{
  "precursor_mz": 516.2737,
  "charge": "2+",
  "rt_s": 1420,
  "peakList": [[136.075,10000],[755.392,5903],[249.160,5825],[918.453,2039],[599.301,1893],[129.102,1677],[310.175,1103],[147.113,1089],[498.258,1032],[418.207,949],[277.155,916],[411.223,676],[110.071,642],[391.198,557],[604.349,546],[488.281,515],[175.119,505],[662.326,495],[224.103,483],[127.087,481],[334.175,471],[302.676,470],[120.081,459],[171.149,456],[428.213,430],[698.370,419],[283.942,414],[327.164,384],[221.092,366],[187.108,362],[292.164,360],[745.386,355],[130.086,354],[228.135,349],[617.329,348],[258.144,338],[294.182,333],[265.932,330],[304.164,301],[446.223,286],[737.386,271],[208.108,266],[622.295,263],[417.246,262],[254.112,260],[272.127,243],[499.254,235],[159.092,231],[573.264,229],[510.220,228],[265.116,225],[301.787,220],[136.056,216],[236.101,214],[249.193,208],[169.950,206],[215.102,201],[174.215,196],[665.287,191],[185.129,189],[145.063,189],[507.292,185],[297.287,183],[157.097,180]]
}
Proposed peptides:
1) LYGVTSTYK, firm
Modifications: none; Molecular formula: C48H74N10O15; Calculated monoisotopic mass: 1030.5335 Da; Matched intensity: 70%; Bond coverage: 8 of 8; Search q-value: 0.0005
Explained peaks: {"y1-H2O": 129.10, "y1-NH3": 130.09, "imm. Y": 136.08, "y1": 147.11, "internal GV": 157.10, "internal YG": 221.09, "a2": 249.16, "internal GVT": 258.14, "internal TY": 265.12, "b2": 277.16, "y2-H2O": 292.16, "y2": 310.18, "b3": 334.18, "y3": 411.22, "y4": 498.26, "y5": 599.30, "y6": 698.37, "y7-H2O": 737.39, "y7": 755.39, "y8": 918.45}

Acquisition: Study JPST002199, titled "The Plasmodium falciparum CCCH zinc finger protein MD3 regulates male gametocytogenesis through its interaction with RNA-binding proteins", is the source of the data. The study asks how the CCCH zinc finger protein MD3 controls male gametocyte development in Plasmodium falciparum. Proximity labelling (BioID) of MD3 in gametocytes, followed by mass spectrometry of the biotinylated proteins, was used to map its interaction network. Conditions of this sample: organism: Plasmodium falciparum. Proteins were subjected to digestion with trypsin. Fragmentation by HCD.